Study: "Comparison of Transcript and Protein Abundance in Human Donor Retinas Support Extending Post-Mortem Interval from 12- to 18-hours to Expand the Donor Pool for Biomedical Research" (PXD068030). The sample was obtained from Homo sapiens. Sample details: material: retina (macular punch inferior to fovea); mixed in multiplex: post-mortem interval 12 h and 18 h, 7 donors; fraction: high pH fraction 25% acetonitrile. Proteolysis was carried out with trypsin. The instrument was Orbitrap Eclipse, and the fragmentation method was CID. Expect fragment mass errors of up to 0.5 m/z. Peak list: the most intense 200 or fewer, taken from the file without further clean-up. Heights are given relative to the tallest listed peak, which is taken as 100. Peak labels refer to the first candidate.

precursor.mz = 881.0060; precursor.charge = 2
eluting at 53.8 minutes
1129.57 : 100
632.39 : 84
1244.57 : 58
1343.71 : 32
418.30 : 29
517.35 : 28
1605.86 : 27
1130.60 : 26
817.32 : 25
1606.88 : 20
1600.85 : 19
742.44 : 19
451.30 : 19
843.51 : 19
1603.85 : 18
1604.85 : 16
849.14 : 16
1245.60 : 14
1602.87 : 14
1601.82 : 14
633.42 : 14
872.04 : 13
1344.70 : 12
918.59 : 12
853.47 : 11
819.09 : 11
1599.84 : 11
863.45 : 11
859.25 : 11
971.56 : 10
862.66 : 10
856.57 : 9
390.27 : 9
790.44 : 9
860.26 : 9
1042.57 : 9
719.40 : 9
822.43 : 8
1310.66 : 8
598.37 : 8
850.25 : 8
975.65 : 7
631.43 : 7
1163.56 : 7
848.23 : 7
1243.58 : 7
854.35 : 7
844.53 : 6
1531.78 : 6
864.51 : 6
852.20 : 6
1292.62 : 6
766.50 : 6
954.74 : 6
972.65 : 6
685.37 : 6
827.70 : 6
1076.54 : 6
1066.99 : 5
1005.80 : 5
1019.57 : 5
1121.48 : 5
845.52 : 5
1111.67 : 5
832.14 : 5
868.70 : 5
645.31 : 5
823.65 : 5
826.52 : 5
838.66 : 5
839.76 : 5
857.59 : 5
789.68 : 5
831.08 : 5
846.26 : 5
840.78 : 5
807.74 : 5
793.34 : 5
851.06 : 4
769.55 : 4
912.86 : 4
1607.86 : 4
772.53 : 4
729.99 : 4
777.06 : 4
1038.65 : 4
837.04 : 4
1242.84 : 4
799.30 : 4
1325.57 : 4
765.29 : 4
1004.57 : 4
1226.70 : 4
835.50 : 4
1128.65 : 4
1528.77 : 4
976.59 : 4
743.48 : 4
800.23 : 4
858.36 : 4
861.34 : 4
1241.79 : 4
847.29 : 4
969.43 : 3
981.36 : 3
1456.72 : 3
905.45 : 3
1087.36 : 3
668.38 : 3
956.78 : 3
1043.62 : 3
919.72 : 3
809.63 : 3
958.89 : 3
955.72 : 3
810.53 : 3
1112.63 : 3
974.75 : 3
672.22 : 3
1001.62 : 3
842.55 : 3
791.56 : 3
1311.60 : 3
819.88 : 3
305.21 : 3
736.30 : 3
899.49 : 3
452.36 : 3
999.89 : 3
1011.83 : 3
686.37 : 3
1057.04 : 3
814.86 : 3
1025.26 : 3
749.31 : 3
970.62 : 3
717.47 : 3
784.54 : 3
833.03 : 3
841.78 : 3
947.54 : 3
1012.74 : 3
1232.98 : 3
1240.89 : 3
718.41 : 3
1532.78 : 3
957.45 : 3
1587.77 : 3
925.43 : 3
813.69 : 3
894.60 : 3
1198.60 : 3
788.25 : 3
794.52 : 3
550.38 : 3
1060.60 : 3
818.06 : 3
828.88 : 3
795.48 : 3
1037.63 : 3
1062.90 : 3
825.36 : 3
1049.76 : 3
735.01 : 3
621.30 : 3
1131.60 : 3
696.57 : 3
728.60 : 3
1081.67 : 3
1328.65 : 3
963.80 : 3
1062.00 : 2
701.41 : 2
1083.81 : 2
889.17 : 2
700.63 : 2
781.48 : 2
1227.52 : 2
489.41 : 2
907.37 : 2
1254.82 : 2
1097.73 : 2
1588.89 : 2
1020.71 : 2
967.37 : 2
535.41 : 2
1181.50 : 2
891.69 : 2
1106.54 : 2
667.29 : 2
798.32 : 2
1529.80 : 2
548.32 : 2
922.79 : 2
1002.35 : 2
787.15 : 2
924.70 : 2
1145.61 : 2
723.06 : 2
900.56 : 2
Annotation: 451.30 [y1 +K(tmtpro)]; 598.37 [y2 +F]; 685.37 [y3 +S]; 742.44 [y4 +G]; 843.51 [y5 +T]; 971.56 [y6 +Q]; 1042.57 [y7 +A]; 1129.57 [y8 +S]; 1244.57 [y9 +N(deam)]; 1343.71 [y10 +V]; 418.30 [b1 +(tmtpro)-I]; 517.35 [b2 +V]; 632.39 [b3 +N(deam)]; 719.40 [b4 +S]; 790.44 [b5 +A]; 918.59 [b6 +Q]; 1019.57 [b7 +T]; 1076.54 [b8 +G]; 1163.56 [b9 +S]; 1310.66 [b10 +F]; 668.38 [y3-NH3]; 701.41 [b4-H2O]; 1145.61 [b9-H2O]; 390.27 [a1]; 489.41 [a2]; 872.04 [precursor-H2O^2]; 452.36 [y1+i]; 633.42 [b3+i]; 686.37 [y3+i]; 743.48 [y4+i]; 791.56 [b5+i]; 844.53 [y5+i]; 919.72 [b6+i]; 972.65 [y6+i]; 1020.71 [b7+i]; 1043.62 [y7+i]; 1130.60 [y8+i]; 1245.60 [y9+i]; 1311.60 [b10+i]; 1344.70 [y10+i]
Possible identities:
#1 (tmtpro)-IVN(deam)SAQTGSFK(tmtpro) | near certain, 99%
Explained intensity: 44%
Cleavages seen: 10 of 10
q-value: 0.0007
Source protein: ATP synthase F(0) complex subunit g, mitochondrial (ATP5MG, O75964)
Location: 56-66
Species: Homo sapiens
Measured neutral mass: 1759.997 Da
Residues the ladder does not order: none